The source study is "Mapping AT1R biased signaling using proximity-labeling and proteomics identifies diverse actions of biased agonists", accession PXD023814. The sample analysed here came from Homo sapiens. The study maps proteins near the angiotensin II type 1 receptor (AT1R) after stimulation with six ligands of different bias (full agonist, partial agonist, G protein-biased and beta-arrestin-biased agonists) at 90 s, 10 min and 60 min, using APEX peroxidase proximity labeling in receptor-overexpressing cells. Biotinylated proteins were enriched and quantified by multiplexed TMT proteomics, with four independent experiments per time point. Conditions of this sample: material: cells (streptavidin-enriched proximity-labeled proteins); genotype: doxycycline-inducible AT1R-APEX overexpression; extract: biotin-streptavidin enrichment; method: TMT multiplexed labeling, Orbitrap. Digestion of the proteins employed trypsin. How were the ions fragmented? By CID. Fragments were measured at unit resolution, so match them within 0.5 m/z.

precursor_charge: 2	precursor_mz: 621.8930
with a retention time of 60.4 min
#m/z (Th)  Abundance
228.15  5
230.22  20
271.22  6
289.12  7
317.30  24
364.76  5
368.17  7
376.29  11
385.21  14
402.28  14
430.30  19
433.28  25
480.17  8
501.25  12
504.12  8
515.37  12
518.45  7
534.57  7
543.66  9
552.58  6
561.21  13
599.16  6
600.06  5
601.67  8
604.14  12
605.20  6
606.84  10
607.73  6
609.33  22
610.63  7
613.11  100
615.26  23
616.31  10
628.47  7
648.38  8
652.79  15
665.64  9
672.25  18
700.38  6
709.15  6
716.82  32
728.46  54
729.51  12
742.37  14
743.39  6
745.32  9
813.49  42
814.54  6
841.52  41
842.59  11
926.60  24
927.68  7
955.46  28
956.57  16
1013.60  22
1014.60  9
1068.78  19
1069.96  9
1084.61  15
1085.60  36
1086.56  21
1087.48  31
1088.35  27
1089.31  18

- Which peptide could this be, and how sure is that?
  (+229.16)-SIANLINLR (0.99)

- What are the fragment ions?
  - y2-NH3, 271.22
- a1, 289.12
- b1, 317.30
- y3-NH3, 385.21
- y3 or a2, 402.28
- b2, 430.30
- b3, 501.25
- y4, 515.37
- precursor-H2O++, 613.11
- b4, 615.26
- b4 M+1, 616.31
- y5, 628.47
- a5, 700.38
- b5, 728.46
- b5 M+1, 729.51
- y6, 742.37
- y6 M+1, 743.39
- y7, 813.49
- y7 M+1, 814.54
- b6, 841.52
- b6 M+1, 842.59
- y8, 926.60
- b7, 955.46
- b7 M+1, 956.57
- b8, 1068.78
- b8 M+1, 1069.96

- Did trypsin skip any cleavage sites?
  Missed cleavages: none.